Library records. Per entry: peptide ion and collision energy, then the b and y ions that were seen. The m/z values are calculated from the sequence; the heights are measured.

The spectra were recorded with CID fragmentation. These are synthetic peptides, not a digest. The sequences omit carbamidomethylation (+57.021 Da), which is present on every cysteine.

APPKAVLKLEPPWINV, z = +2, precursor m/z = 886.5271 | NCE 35
<394.245, 1> "b4"
<465.282, 2> "b5"
<564.350, 5> "b6"
<572.858, 1> "b11++"
<604.856, 4> "y10++"
<628.345, 3> "y5"
<654.390, 2> "y11++"
<677.434, 10> "b7"
<714.424, 12> "b13++"
<725.398, 100> "y6"
<770.966, 47> "b14++"
<802.482, 5> "y14++"
<805.529, 6> "b8"
<827.988, 19> "b15++"
<851.009, 9> "y15++"
<854.441, 6> "y7"
<918.614, 12> "b9"
<967.525, 3> "y8"
<1047.656, 90> "b10"
<1095.620, 8> "y9"
<1144.709, 4> "b11"
<1208.704, 7> "y10"
<1307.772, 5> "y11"
<1378.809, 4> "y12"
<1427.841, 3> "b13"
<1506.904, 2> "y13"
<1540.925, 2> "b14"
<1603.957, 4> "y14"

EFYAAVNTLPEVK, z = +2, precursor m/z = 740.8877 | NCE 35
<246.181, 5> "y2"
<277.118, 2> "b2"
<440.182, 3> "b3"
<472.277, 100> "y4"
<511.219, 4> "b4"
<582.256, 7> "b5"
<585.361, 10> "y5"
<602.832, 6> "y11++"
<676.366, 3> "y12++"
<681.324, 16> "b6"
<686.408, 9> "y6"
<795.367, 3> "b7"
<800.451, 35> "y7"
<896.415, 6> "b8"
<899.520, 25> "y8"
<970.557, 16> "y9"
<1009.499, 47> "b9"
<1041.594, 10> "y10"
<1204.657, 4> "y11"
<1235.594, 1> "b11"
<1334.663, 6> "b12"

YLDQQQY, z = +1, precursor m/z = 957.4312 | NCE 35
<277.155, 2> "b2"
<310.140, 2> "y2"
<392.182, 9> "b3"
<438.198, 11> "y3"
<520.240, 19> "b4"
<566.257, 5> "y4"
<648.299, 73> "b5"
<681.284, 15> "y5"
<776.357, 100> "b6"
<794.368, 6> "y6"

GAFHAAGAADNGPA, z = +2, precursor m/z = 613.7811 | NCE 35
<187.108, 30> "y2"
<244.129, 22> "y3"
<306.648, 1> "b7++"
<342.167, 3> "b8++"
<358.172, 18> "y4"
<377.685, 1> "b9++"
<413.193, 2> "b4"
<435.199, 2> "b10++"
<473.199, 26> "y5"
<476.218, 7> "y11++"
<484.230, 34> "b5"
<492.220, 3> "b11++"
<520.731, 29> "b12++"
<544.236, 11> "y6"
<549.752, 16> "y12++"
<555.267, 34> "b6"
<569.257, 88> "b13++"
<585.270, 21> "y13++"
<672.295, 16> "y8"
<683.326, 22> "b8"
<743.332, 8> "y9"
<754.363, 86> "b9"
<814.369, 1> "y10"
<869.390, 47> "b10"
<951.428, 2> "y11"
<983.433, 41> "b11"
<1040.454, 100> "b12"

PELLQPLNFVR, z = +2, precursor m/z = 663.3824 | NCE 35
<227.103, 11> "b2"
<274.187, 1> "y2"
<340.187, 21> "b3"
<421.256, 3> "y3"
<437.251, 1> "y7++"
<453.271, 13> "b4"
<535.299, 5> "y4"
<550.335, 3> "y9++"
<581.329, 29> "b5"
<614.856, 2> "y10++"
<648.383, 4> "y5"
<745.436, 100> "y6"
<791.466, 2> "b7"
<873.494, 44> "y7"
<905.509, 2> "b8"
<986.578, 16> "y8"
<1099.662, 13> "y9"
<1151.646, 2> "b10"

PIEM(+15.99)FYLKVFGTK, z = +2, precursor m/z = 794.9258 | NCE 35
<305.182, 18> "y3"
<340.187, 27> "b3"
<452.250, 50> "y4"
<478.284, 2> "y8++"
<487.222, 15> "b4"
<551.319, 55> "y5"
<569.304, 8> "b9++"
<625.336, 15> "y10++"
<634.291, 20> "b5"
<642.839, 5> "b10++"
<671.349, 10> "b11++"
<679.414, 67> "y6"
<689.857, 100> "y11++"
<721.873, 12> "b12++"
<746.399, 27> "y12++"
<910.438, 22> "b7"
<955.561, 65> "y8"
<1038.533, 15> "b8"
<1102.630, 45> "y9"
<1137.601, 32> "b9"
<1249.665, 20> "y10"
<1284.670, 18> "b10"
<1341.691, 10> "b11"
<1378.708, 27> "y11"
<1442.739, 8> "b12"
<1491.792, 2> "y12"

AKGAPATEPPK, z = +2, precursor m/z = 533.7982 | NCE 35
<200.139, 13> "b2"
<244.166, 4> "y2"
<257.161, 4> "b3"
<286.158, 2> "y5++"
<328.198, 14> "b4"
<341.218, 39> "y3"
<370.203, 2> "y7++"
<470.261, 2> "y4"
<496.288, 2> "b6"
<498.280, 14> "y10++"
<571.309, 2> "y5"
<597.336, 2> "b7"
<642.346, 2> "y6"
<726.378, 32> "b8"
<739.398, 92> "y7"
<810.436, 9> "y8"
<823.431, 2> "b9"
<867.457, 100> "y9"